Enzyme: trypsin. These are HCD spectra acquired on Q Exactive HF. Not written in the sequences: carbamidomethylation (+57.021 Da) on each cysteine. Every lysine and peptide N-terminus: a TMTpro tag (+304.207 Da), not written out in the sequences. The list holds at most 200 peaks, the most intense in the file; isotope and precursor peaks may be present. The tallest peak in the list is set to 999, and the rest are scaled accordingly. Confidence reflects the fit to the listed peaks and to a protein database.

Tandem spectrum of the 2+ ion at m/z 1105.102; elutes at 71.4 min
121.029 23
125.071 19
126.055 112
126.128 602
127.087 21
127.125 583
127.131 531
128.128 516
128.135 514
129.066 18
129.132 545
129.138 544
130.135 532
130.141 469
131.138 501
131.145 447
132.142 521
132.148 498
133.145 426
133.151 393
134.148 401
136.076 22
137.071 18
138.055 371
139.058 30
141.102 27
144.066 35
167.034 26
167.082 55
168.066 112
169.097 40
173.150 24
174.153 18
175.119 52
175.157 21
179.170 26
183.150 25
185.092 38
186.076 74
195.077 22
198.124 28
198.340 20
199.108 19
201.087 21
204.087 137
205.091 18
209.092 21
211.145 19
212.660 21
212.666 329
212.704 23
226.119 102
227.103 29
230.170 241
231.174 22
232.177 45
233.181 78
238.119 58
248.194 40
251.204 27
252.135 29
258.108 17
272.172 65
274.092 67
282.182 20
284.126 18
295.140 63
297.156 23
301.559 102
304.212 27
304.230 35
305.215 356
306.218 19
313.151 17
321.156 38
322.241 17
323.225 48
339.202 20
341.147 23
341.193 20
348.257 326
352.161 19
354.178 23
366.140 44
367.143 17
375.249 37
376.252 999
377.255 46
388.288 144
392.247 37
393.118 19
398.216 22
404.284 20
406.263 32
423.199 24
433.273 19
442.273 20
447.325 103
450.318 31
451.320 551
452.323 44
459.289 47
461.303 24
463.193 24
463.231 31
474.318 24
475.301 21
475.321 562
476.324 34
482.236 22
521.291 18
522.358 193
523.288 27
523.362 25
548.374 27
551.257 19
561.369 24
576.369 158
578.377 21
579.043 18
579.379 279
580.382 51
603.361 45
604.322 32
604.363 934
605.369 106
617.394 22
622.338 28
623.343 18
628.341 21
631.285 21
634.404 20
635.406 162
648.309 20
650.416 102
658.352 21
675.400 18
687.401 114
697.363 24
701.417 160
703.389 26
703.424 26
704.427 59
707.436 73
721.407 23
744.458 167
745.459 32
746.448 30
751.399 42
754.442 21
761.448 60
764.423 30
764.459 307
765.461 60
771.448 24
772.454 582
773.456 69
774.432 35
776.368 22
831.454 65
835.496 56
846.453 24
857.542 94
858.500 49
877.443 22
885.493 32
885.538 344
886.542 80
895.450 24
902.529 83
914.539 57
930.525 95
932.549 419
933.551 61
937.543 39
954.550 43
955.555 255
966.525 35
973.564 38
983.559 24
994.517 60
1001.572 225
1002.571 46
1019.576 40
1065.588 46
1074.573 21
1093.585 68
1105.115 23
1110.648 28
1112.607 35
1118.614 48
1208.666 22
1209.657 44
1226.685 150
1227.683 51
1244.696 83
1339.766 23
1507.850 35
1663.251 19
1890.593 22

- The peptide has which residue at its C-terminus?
  Lysine, symbol K.

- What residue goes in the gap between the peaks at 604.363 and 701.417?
  For a gap of 97.054, the match is proline (P), with residue mass 97.053.

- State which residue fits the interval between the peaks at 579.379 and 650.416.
  Taking the difference yields 71.037, in agreement with alanine (A), residue mass 71.037.

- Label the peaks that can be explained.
  451.320: y_1 +K, 522.358: y_2 +A, 579.379: y_3 +G, 650.416: y_4 +A, 707.436: y_5 +G, 764.459: y_6 +G, 835.496: y_7 +A, 932.549: y_8 +P, 376.252: b_1 +A, 475.321: b_2 +V, 604.363: b_3 +E, 701.417: b_4 +P, 772.454: b_5 +A, 885.538: b_6 +L, 1110.648: b_8 +PQ, 561.369: y_3-H2O, 1001.572: y_9-H3PO4, 1226.685: y_11-H3PO4, 1339.766: y_12-H3PO4, 1507.850: y_14-H3PO4, 754.442: b_5-H2O, 348.257: a_1, 447.325: a_2, 576.369: a_3, 744.458: a_5, 857.542: a_6, 129.066: int(AG), 141.102: int(PA-CO), 169.097: int(PA), 183.150: int(LP-CO), 198.124: int(PQ-CO), 199.108: int(EP-CO), 209.092: int(EP-H2O), 211.145: int(LP), 226.119: int(PQ), 227.103: int(EP), 282.182: int(PAL), 339.202: int(LPQ), 354.178: int(PAGGA), 393.118: int(PQS[Phospho]), 305.215: whole tag, 126.128: tag reporter, 127.125: tag reporter, 127.131: tag reporter, 128.128: tag reporter, 128.135: tag reporter, 129.132: tag reporter, 129.138: tag reporter, 130.135: tag reporter, 130.141: tag reporter, 131.138: tag reporter, 131.145: tag reporter, 132.142: tag reporter, 132.148: tag reporter, 133.145: tag reporter, 133.151: tag reporter, 134.148: tag reporter, 306.218: whole tag iso1, 377.255: b_1 iso1, 452.323: y_1 iso1, 476.324: b_2 iso1, 523.362: y_2 iso1, 580.382: y_3 iso1, 605.369: b_3 iso1, 745.459: a_5 iso1, 765.461: y_6 iso1, 773.456: b_5 iso1, 886.542: b_6 iso1, 933.551: y_8 iso1, 1002.571: y_9-H3PO4 iso1, 1227.683: y_11-H3PO4 iso1

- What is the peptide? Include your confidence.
  - AVEPALPQS[Phospho]PAGGAGAK | 99%

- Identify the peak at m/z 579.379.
  m/z 579.379 is labelled y_3, which refers to the last 3 residues (GAK), charge 1+.